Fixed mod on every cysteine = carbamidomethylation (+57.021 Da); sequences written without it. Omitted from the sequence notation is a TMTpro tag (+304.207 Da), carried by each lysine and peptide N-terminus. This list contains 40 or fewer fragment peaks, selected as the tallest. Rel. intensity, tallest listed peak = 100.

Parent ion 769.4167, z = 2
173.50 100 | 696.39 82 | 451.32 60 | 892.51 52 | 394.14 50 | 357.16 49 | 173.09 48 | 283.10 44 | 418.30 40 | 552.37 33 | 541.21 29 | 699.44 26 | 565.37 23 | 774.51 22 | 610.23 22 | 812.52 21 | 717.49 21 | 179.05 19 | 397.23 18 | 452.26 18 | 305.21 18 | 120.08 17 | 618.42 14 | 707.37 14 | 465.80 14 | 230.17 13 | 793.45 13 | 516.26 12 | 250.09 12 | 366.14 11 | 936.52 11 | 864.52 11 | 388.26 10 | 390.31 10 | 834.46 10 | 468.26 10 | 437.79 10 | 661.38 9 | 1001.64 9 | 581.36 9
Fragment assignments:
y2 +PG: 173.09
b1 +I: 418.30
b2 +Y: 581.36
b3 +D: 696.39
b4 +P: 793.45
b5 +V: 892.51
a1: 390.31
a5: 864.52
internal PVC: 357.16
intact tag: 305.21
Proposed sequence: IYDPVCLTVPG
Estimated probability: 99%
Modifications: only the fixed ones
Monoisotopic mass: 1536.8183 Da
Precursor mass error: +0.4 ppm
Explained intensity: 33%
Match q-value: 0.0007
Protein: Peroxisomal targeting signal 2 receptor (Pex7, P97865)
Residues: 308-318
Measured neutral mass: 1536.819 Da
Residues whose order the peaks leave open: C6-V9, P10-G11

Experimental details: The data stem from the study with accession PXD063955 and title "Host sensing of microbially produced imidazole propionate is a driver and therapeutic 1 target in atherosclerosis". This one is from Mus musculus. The digesting enzyme was trypsin. How were the spectra acquired? On Orbitrap Fusion, using HCD.